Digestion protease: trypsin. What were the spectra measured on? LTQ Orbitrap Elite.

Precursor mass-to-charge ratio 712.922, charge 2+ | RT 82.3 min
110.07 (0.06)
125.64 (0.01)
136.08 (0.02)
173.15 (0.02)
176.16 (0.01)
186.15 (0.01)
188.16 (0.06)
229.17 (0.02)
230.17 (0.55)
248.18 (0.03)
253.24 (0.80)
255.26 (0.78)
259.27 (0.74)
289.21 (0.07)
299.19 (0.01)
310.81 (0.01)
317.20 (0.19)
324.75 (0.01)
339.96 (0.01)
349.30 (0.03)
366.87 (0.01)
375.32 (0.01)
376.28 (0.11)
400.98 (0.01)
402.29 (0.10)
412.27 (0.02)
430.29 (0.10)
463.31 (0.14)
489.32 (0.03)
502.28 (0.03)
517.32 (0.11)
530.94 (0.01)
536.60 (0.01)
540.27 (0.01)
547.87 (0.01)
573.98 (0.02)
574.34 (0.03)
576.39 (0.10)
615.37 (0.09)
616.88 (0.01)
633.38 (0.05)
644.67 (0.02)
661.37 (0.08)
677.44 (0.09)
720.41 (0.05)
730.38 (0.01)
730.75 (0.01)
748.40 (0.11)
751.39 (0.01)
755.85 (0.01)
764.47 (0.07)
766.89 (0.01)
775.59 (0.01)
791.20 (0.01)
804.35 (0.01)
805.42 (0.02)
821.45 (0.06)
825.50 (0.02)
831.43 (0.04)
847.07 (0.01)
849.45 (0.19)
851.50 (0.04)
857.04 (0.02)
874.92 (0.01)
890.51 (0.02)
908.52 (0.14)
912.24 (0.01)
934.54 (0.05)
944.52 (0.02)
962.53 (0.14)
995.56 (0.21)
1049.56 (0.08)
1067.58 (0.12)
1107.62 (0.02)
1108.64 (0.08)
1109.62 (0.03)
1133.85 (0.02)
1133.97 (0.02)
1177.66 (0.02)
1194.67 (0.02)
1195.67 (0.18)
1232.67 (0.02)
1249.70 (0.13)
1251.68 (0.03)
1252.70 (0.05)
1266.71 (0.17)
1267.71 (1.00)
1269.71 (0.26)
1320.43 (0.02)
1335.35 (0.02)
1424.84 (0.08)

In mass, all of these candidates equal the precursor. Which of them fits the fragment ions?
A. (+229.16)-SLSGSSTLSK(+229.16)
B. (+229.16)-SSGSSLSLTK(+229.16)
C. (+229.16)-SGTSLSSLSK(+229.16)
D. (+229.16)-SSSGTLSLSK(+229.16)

Choose A, (+229.16)-SLSGSSTLSK(+229.16). Matched b and y ion counts: 18 for A, 6 for B, 8 for C and 8 for D.

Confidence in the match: very strong, 99%
Ion assignments: cleaved tag = 230.17, y8+ = 995.56, b1+ = 317.20, b7+ = 849.45, y2+ = 463.31, y7+ = 908.52, b8+ = 962.53, y1+ = 376.28, b6+ = 748.40, b3+ = 517.32, y3+ = 576.39, a2+ = 402.29, b2+ = 430.29, y4+ = 677.44, parent+ = 1424.84, b5+ = 661.37, y9+ = 1108.64, b9+ = 1049.56, a1+ = 289.21, y5+ = 764.47, a7+ = 821.45, a8+ = 934.54, a5+ = 633.38, a6+ = 720.41, b7-H2O+ = 831.43, y6+ = 851.50, a3+ = 489.32, b4+ = 574.34, b2-H2O+ = 412.27, b8-H2O+ = 944.52, y7-H2O+ = 890.51